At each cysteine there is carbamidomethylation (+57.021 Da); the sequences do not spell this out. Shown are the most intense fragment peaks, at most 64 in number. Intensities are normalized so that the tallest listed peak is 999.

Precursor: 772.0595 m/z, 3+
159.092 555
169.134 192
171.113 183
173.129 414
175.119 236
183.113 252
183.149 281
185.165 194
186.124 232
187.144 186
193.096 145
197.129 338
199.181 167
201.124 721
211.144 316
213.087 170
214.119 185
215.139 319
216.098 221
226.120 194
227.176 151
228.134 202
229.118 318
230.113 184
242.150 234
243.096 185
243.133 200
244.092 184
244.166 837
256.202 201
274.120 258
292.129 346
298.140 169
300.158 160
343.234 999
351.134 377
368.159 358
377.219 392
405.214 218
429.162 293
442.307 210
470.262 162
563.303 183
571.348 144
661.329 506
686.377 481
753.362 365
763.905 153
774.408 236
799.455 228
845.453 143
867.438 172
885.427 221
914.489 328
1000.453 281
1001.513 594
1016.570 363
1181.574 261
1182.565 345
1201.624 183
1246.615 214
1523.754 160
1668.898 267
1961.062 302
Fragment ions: [(226.120, "b2-H2O"), (343.234, "y3"), (442.307, "y4"), (571.348, "y5"), (686.377, "y6"), (799.455, "y7"), (885.427, "b8"), (914.489, "y8"), (1000.453, "b9"), (1001.513, "y9"), (1182.565, "b11-H2O"), (1201.624, "y11")]
Possible peptides:
  DKLDGNELDLSLSDLN[+0.9840]EVPVK (prob. 98%)
Mods: deamidation on N16; Share of listed intensity explained: 23%; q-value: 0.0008; Protein match: Leucine-rich repeat-containing protein 59 (Lrrc59, Q922Q8); Protein's organism: Mus musculus; Precursor neutral mass: 2313.157 Da; Residues whose order the peaks leave open: D1-L8, S11-L12, P19-K21

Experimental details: organism=Mus musculus. The protease used was trypsin. What were the spectra measured on? timsTOF. Where isotope peaks gave a fragment's charge, it was converted to its singly charged m/z.